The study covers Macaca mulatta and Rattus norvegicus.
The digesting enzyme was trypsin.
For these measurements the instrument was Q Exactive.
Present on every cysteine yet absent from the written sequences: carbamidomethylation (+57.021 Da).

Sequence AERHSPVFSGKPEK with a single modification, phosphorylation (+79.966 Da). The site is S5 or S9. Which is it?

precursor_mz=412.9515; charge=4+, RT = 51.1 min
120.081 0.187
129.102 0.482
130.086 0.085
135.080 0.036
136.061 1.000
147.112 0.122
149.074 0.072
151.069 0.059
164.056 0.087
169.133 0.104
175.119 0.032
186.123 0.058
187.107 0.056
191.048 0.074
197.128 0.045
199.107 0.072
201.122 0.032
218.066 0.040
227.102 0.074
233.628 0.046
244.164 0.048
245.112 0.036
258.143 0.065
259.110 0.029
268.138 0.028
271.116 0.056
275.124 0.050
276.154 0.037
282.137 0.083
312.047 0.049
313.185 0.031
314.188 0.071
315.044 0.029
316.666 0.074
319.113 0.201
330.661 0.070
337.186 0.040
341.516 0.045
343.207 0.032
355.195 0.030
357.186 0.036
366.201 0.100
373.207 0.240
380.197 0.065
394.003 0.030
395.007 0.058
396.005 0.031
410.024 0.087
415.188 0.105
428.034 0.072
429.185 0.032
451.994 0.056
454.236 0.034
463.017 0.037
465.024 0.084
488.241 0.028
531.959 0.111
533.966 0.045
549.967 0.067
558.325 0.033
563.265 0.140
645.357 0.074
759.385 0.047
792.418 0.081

The modification is on S5: AERHS[+79.9663]PVFSGKPEK. There is a fit between b7(2+) at 429.185, y6 at 645.357 and y7 at 792.418 and S5, and none between b7(2+) at 429.185, y6 at 645.357 and y7 at 792.418 and S9.

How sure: 99%
Fragment annotation: {"y1-H2O": 129.102, "y3": 373.207, "Imm-F": 120.081, "b5-H3PO4": 563.265, "y1": 147.112, "y1-NH3": 130.086, "b5-H3PO4(2+)": 282.137, "y7": 792.418, "y6": 645.357, "b6-H3PO4(2+)": 330.661, "b7-H3PO4(2+)": 380.197, "y2-H2O": 258.143, "y3(2+)": 187.107, "b7-H3PO4": 759.385, "y2": 276.154, "b3": 357.186, "y5": 558.325, "b7(2+)": 429.185, "y3-H2O": 355.195}